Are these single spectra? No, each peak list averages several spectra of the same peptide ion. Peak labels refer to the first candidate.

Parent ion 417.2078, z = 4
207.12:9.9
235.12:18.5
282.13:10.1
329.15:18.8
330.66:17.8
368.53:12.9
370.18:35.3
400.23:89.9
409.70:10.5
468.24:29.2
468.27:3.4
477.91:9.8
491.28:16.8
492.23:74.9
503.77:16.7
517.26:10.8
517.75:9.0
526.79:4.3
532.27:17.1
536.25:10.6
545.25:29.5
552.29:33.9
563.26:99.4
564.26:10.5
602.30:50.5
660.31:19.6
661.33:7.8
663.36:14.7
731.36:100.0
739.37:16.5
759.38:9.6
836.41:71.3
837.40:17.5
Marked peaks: b7 at 731.36, b5 at 563.26, y3 at 400.23, int(YRGD) at 492.23, y7 at 836.41, y5 at 602.30, y6^2+ at 370.18, y10^2+ at 552.29, b5-H2O at 545.25, y8^2+ at 468.24, b6 at 660.31, int(PH) at 235.12, b6^2+ at 330.66, y14^3+ at 532.27, y9^2+ at 503.77, y6 at 739.37, y10^3+ at 368.53, y7-H2O^2+ at 409.70, b5 13C at 564.26, b5^2+ at 282.13, a2 at 207.12, y13^3+ at 477.91, b6 13C at 661.33
Leading candidate: AYRGDPAVPHSDPQR (0.99)
Modifications: none

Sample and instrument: Material from Zea mays was analysed. Tandem mass spectra were obtained by CID.